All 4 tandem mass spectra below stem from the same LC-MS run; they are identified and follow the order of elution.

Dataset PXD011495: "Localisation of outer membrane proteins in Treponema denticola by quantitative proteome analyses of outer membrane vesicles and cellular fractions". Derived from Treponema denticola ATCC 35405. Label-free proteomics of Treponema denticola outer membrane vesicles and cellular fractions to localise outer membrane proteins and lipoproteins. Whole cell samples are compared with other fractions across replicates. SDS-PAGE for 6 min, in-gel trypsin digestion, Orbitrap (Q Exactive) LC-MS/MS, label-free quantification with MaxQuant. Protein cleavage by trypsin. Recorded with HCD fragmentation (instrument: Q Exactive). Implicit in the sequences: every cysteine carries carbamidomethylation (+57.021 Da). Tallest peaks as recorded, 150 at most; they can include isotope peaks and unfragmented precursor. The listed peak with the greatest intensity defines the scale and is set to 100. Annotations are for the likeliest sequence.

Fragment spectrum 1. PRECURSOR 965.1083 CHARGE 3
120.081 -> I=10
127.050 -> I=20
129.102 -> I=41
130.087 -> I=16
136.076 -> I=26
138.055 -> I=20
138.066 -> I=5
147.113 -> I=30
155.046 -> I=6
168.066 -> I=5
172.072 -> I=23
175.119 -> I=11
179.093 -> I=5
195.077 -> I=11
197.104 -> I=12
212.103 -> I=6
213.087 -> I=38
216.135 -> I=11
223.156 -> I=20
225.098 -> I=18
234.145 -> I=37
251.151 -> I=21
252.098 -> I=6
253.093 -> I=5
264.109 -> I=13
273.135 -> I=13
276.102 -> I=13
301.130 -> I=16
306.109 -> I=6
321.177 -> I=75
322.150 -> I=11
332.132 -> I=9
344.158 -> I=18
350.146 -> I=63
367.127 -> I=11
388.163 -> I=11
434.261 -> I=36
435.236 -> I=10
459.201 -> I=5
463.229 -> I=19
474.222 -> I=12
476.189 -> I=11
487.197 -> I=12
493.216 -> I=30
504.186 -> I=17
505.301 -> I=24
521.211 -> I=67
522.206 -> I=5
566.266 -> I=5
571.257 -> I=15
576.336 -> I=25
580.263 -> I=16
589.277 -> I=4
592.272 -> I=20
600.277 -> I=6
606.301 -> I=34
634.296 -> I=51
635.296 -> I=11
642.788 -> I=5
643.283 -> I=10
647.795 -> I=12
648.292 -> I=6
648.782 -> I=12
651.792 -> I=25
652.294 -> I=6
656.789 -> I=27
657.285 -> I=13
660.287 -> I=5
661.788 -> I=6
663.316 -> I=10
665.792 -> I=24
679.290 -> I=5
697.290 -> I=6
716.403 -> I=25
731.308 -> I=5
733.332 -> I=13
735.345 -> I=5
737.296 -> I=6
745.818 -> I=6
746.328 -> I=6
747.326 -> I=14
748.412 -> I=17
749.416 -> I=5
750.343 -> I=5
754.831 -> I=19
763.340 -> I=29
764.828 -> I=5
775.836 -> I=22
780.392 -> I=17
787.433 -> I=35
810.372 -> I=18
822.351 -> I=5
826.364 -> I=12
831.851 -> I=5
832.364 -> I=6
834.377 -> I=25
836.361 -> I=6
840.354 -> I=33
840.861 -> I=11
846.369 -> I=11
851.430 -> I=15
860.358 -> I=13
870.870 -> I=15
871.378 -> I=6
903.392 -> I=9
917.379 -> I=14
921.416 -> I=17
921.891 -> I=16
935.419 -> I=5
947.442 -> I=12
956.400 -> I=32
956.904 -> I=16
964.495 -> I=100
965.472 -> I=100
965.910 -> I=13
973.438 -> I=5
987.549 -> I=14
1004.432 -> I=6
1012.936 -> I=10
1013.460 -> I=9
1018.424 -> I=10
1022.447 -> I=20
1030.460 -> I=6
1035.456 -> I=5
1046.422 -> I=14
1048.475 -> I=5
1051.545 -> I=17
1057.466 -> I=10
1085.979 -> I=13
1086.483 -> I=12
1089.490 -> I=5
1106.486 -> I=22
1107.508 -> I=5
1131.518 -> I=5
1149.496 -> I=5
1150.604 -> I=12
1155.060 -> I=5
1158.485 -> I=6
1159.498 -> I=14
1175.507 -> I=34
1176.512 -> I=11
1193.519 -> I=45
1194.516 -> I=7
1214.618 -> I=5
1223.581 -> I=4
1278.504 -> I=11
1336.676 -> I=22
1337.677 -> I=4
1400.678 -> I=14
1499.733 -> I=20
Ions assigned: y1 at 147.113, y2 at 234.145, y3 at 321.177, y4 at 434.261, y5 at 505.301, y6 at 576.336, y8 at 780.392, y9 at 851.430, y11 at 1051.545, y12 at 1214.618, y14 at 1400.678, b2 at 172.072, b5 at 521.211, b6 at 634.296, b7 at 763.340, b8 at 834.377, b9 at 921.416, b10 at 1035.456, b11 at 1106.486, b12 at 1193.519, b13(2+) at 665.792, b14(2+) at 747.326, b15(2+) at 775.836, b16(2+) at 840.354, b17(2+) at 921.891, b20(2+) at 1057.466, b21(2+) at 1085.979, b22(2+) at 1159.498, y1-H2O at 129.102, y1-NH3 at 130.087, y2-H2O at 216.135, y9-CH4SO at 787.433, y11-CH4SO at 987.549, y14-CH4SO at 1336.676, y15-CH4SO at 1499.733, b2-NH3 at 155.046, b3-NH3 at 252.098, b4-NH3 at 367.127, b5-NH3 at 504.186, b9-H2O at 903.392, b10-NH3 at 1018.424, b12-H2O at 1175.507, b13-H2O(2+) at 656.789, b16-NH3(2+) at 831.851, b18-H2O(2+) at 956.400, b19-H2O(2+) at 1012.936, a5 at 493.216, a6 at 606.301, a7 at 735.345, internal-SH-CO at 197.104, internal-NP at 212.103, internal-PD at 213.087, internal-HI-CO at 223.156, internal-SH at 225.098, internal-HI at 251.151, internal-DH at 253.093, internal-HY-CO at 273.135, internal-AGM(+15.99) at 276.102, internal-HY at 301.130, internal-ASNA at 344.158, internal-PDH at 350.146, internal-SHY at 388.163, internal-ASHY at 459.201, internal-PDHI at 463.229, internal-HYGE at 487.197, internal-PDHIE at 592.272, immonium Y at 136.076, b6 M+1 at 635.296, b13-H2O(2+) M+1 at 657.285, b16(2+) M+1 at 840.861, b18-H2O(2+) M+1 at 956.904, b21(2+) M+1 at 1086.483, b12-H2O M+1 at 1176.512, b12 M+1 at 1194.516, y14-CH4SO M+1 at 1337.677
Proposed peptide: GNPDHIEASNASHYGEYSIAGM(+15.99)AALSSK [99%]

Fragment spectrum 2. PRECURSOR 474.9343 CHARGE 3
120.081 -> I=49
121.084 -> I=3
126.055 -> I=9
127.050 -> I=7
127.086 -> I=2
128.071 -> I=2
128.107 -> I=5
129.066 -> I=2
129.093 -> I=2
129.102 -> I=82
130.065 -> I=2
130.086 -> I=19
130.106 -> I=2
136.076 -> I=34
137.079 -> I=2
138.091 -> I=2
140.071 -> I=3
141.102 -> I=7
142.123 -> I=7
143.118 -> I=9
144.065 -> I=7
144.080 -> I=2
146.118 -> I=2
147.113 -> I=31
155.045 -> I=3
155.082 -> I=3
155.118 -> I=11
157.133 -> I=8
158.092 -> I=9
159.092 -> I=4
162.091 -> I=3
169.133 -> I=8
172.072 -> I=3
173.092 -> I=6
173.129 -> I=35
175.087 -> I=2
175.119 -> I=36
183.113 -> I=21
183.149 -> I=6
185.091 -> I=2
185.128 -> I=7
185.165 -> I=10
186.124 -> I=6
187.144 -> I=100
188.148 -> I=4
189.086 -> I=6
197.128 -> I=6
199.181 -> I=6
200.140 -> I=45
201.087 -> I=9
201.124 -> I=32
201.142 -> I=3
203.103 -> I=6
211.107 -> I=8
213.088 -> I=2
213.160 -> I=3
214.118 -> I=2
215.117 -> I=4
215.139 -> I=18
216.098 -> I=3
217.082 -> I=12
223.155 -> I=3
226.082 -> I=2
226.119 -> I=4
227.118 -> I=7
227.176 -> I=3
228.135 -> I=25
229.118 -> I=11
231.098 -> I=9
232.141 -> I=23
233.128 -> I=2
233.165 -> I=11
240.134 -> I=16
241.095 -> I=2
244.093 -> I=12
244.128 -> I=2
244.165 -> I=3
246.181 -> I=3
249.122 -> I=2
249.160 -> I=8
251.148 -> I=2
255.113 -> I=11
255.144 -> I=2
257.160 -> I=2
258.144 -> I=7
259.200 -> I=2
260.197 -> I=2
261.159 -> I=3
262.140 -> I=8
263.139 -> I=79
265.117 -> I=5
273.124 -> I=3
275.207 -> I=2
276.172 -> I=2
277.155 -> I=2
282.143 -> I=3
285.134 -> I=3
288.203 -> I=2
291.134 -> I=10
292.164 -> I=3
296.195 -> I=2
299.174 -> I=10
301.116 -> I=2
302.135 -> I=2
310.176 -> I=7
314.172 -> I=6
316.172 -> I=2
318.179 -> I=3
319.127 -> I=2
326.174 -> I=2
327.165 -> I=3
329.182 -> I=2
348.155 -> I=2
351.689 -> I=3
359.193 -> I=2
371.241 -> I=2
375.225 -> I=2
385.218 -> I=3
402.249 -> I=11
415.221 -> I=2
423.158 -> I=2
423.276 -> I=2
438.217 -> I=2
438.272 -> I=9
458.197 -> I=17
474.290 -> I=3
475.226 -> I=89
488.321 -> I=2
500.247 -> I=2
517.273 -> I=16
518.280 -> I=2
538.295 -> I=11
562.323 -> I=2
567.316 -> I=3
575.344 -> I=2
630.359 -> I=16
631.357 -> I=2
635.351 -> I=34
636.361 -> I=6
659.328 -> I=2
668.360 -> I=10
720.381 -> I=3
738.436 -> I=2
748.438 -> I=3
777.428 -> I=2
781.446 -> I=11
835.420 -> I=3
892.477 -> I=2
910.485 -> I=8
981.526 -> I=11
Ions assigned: y1 at 147.113, y2 at 310.176, y3 at 438.272, y4 at 567.316, y5 at 668.360, y6 at 781.446, y7 at 910.485, y8 at 981.526, b2 at 215.139, b3 at 329.182, y1-H2O at 129.102, y1-NH3 at 130.086, y2-H2O at 292.164, y5-NH3(2+) at 326.174, y7-H2O at 892.477, b2-H2O at 197.128, a2 at 187.144, internal-NLA at 299.174, internal-LAE at 314.172, internal-TEK at 359.193, internal-AELT at 415.221, immonium Y at 136.076, y1-H2O M+1 at 130.106, immonium Y M+1 at 137.079, a2 M+1 at 188.148
Proposed peptide: TLNLAELTEKYK [99%]

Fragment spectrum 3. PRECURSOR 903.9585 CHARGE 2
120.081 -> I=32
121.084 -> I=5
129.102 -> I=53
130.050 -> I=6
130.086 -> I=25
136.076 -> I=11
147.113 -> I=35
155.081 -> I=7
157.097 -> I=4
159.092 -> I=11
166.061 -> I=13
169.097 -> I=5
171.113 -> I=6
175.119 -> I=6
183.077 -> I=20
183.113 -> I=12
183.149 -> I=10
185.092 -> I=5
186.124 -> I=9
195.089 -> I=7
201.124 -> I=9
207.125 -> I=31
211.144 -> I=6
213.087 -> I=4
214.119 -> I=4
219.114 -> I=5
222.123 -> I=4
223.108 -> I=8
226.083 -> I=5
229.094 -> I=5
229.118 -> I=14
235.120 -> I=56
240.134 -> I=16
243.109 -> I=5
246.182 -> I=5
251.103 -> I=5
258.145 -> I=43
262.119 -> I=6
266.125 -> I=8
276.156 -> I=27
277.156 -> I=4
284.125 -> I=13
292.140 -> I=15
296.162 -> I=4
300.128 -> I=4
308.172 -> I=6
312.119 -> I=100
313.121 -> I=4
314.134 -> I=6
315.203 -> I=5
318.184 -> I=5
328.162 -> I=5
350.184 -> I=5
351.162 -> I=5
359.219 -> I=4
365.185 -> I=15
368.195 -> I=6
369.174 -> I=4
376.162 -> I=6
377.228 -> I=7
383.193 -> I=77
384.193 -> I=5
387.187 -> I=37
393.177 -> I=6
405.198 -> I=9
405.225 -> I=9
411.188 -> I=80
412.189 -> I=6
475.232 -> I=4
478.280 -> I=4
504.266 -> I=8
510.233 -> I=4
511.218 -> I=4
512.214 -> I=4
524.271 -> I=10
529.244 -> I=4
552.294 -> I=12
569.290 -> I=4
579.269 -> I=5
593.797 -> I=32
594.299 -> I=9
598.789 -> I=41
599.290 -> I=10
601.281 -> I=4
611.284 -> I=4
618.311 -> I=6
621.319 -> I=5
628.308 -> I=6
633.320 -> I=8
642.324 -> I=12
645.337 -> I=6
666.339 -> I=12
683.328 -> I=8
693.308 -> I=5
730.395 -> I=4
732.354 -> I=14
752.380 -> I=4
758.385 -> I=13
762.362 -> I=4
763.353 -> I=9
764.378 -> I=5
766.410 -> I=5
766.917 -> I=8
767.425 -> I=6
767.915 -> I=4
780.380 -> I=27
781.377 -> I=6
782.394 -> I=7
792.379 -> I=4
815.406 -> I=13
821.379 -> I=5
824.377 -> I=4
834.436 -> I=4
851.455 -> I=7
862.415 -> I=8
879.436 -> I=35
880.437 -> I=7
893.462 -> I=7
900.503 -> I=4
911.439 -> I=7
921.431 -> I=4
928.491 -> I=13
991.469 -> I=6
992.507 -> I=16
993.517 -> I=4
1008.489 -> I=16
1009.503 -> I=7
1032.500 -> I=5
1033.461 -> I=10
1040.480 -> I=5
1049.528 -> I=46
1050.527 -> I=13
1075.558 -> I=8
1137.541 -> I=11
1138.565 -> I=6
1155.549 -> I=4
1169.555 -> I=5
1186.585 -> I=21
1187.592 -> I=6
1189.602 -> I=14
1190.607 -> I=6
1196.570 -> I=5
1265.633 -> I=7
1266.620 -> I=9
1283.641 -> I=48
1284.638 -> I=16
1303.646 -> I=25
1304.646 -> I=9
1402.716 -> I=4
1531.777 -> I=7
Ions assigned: y1 at 147.113, y2 at 276.156, y3 at 405.198, y4 at 504.266, y5 at 618.311, y6 at 732.354, y8 at 992.507, y9 at 1049.528, y10 at 1186.585, y10(2+) at 593.797, y11 at 1283.641, y11(2+) at 642.324, b2 at 183.077, b3 at 312.119, b4 at 411.188, b5 at 524.271, b6 at 621.319, b7 at 758.385, b8 at 815.406, b9 at 928.491, b10 at 1075.558, b11 at 1189.602, b12 at 1303.646, b13 at 1402.716, y1-H2O at 129.102, y1-NH3 at 130.086, y2-H2O at 258.145, y3-H2O at 387.187, y5-NH3 at 601.281, y9-NH3 at 1032.500, y10-NH3 at 1169.555, y11-H2O at 1265.633, y11-NH3 at 1266.620, y11-H2O(2+) at 633.320, b4-H2O at 393.177, a2 at 155.081, a3 at 284.125, a4 at 383.193, internal-GL at 171.113, internal-LP-CO at 183.149, internal-NV-CO at 186.124, internal-HG at 195.089, internal-EV-CO at 201.124, internal-PH-CO at 207.125, internal-LP at 211.144, internal-NV at 214.119, internal-NN at 229.094, internal-EV at 229.118, internal-PH at 235.120, internal-FN at 262.119, internal-PHG at 292.140, internal-HGL at 308.172, internal-GLF at 318.184, internal-NNV at 328.162, internal-FNN at 376.162, internal-LPHG at 405.225, internal-FNNV at 475.232, internal-PHGLF at 552.294, internal-PHGLFN at 666.339, immonium F at 120.081, immonium F M+1 at 121.084, y2 M+1 at 277.156, b3 M+1 at 313.121, a4 M+1 at 384.193, b4 M+1 at 412.189, y10(2+) M+1 at 594.299, y8 M+1 at 993.517, y9 M+1 at 1050.527, y10 M+1 at 1187.592, b11 M+1 at 1190.607, y11 M+1 at 1284.638, b12 M+1 at 1304.646
Proposed peptide: (-17.03)-QAEVLPHGLFNNVEEK [99%]

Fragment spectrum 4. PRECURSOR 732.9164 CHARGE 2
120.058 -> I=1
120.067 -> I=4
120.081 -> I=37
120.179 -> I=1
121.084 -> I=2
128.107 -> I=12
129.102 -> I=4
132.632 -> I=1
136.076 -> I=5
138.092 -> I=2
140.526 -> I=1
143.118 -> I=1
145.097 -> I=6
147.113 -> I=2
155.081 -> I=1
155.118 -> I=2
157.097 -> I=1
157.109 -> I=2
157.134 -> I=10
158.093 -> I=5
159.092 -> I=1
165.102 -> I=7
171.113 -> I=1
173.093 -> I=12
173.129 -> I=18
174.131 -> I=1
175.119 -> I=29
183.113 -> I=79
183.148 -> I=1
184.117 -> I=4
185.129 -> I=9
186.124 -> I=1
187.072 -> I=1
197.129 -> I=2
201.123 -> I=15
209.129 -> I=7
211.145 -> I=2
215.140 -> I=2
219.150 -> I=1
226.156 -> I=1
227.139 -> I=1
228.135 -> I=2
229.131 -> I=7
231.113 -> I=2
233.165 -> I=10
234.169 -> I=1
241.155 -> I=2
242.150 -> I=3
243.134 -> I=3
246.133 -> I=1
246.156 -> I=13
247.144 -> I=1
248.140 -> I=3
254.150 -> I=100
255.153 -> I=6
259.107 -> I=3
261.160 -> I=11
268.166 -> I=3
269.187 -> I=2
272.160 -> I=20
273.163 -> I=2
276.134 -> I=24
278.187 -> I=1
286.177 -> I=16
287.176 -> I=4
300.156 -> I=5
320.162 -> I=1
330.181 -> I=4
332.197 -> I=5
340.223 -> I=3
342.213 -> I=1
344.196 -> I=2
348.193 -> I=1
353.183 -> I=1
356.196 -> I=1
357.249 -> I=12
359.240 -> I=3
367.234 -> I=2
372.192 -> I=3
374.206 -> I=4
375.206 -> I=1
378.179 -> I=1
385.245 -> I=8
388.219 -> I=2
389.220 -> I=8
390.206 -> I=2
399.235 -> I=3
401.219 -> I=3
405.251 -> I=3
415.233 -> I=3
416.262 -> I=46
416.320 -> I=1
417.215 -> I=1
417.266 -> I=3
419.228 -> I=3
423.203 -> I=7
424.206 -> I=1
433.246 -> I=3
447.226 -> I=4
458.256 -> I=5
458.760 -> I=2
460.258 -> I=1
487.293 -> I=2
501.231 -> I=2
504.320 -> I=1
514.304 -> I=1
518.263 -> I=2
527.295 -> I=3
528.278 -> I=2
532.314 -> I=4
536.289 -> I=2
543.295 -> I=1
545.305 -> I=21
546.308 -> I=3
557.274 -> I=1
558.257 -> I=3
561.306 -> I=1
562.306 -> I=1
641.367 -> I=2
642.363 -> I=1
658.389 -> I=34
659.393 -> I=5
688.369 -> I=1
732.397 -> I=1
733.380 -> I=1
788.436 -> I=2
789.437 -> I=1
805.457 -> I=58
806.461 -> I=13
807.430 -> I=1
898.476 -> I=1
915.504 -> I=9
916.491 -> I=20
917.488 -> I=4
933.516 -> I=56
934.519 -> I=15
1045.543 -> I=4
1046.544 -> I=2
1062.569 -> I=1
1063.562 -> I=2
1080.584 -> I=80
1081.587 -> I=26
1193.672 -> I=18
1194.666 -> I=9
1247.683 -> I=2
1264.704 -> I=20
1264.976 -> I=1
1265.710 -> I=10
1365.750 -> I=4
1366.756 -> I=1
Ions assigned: y1 at 175.119, y2 at 246.156, y3 at 359.240, y4 at 416.262, y5 at 545.305, y6 at 658.389, y7 at 805.457, y8 at 933.516, y9 at 1080.584, y10 at 1193.672, y11 at 1264.704, y12 at 1365.750, b2 at 201.123, b3 at 272.160, b4 at 385.245, b5 at 532.314, y1-H2O at 157.109, y1-NH3 at 158.093, y2-NH3 at 229.131, y3-NH3 at 342.213, y4-NH3 at 399.235, y5-H2O at 527.295, y5-NH3 at 528.278, y6-NH3 at 641.367, y7-NH3 at 788.436, y8-H2O at 915.504, y8-NH3 at 916.491, y8-H2O(2+) at 458.256, y9-H2O at 1062.569, y9-NH3 at 1063.562, y11-NH3 at 1247.683, b2-H2O at 183.113, b3-H2O at 254.150, b4-H2O at 367.234, b5-H2O at 514.304, a2 at 173.129, a4 at 357.249, a5 at 504.320, internal-GI-CO at 143.118, internal-TA-CO at 145.097, internal-TA-H2O at 155.081, internal-AL-CO at 157.134, internal-GI at 171.113, internal-TA at 173.093, internal-AL at 185.129, internal-EG at 187.072, internal-LE-CO at 215.140, internal-LF-CO at 233.165, internal-GIA at 242.150, internal-LE at 243.134, internal-FQ-CO at 248.140, internal-LF at 261.160, internal-TAL-H2O at 268.166, internal-FQ at 276.134, internal-TAL at 286.177, internal-LEG at 300.156, internal-ALF at 332.197, internal-LFQ at 389.220, internal-FQF at 423.203, internal-TALF at 433.246, internal-FLEG at 447.226, internal-ALFQ at 460.258, internal-QFLE at 518.263, internal-LFQF at 536.289, immonium F at 120.081, immonium F M+1 at 121.084, a2 M+1 at 174.131, b2-H2O M+1 at 184.117, internal-LF-CO M+1 at 234.169, b3-H2O M+1 at 255.153, b3 M+1 at 273.163, y4 M+1 at 417.266, internal-FQF M+1 at 424.206, y8-H2O(2+) M+1 at 458.760, y5 M+1 at 546.308, y6 M+1 at 659.393, y7-NH3 M+1 at 789.437, y7 M+1 at 806.461, y8-NH3 M+1 at 917.488, y8 M+1 at 934.519, y9 M+1 at 1081.587, y10 M+1 at 1194.666, y11 M+1 at 1265.710, y12 M+1 at 1366.756
Proposed peptide: VTALFQFLEGIAR [99%]